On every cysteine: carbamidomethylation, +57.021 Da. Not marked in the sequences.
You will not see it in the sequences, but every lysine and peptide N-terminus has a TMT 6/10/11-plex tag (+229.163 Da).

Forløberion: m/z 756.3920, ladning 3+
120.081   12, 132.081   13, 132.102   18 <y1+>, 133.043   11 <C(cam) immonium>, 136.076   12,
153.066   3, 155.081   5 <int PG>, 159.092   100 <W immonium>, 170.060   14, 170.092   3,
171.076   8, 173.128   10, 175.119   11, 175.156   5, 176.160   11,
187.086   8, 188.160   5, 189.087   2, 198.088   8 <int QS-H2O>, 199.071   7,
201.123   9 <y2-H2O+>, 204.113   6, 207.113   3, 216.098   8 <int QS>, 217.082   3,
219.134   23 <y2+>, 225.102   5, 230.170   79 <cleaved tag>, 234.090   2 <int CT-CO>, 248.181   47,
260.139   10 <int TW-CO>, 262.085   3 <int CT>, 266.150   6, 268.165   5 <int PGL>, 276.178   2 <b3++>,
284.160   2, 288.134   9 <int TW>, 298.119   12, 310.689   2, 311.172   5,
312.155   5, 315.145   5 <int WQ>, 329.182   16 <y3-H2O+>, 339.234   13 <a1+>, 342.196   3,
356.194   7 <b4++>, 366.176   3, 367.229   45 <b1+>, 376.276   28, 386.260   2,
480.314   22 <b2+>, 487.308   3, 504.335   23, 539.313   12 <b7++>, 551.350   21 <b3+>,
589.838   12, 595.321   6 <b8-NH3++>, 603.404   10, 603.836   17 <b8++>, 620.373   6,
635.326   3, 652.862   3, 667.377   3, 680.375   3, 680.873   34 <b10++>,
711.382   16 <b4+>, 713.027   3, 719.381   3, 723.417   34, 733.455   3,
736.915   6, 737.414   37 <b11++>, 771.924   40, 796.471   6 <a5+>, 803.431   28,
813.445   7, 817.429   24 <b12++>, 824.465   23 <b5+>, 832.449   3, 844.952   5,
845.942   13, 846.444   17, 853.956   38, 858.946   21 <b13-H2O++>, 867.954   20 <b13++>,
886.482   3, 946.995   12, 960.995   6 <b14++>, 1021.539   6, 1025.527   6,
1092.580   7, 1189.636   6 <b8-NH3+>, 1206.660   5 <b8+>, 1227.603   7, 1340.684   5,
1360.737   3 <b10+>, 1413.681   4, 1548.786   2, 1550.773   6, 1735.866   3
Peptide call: HLACLPREPGLCTWQSL (prob. 0.99)
Mods: only the fixed ones
Mass error: -0.5 ppm
Matched intensity: 53%
Species: Homo sapiens
Precursor neutral mass: 2266.154 Da
Peptide ends: one end was not made by the enzyme

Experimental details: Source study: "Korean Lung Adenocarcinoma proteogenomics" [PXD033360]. This sample is of Homo sapiens origin. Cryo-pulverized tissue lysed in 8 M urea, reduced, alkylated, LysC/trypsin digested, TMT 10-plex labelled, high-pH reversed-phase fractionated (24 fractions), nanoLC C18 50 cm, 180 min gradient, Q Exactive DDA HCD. Sample conditions: material: lung tissue; clinical group: never-smoker lung adenocarcinoma without EGFR or ALK alteration; extract: tryptic peptides, high-pH reversed-phase fraction, global proteome; fraction: 6. Digestion was done with trypsin. Instrument: Q Exactive; fragmentation: HCD.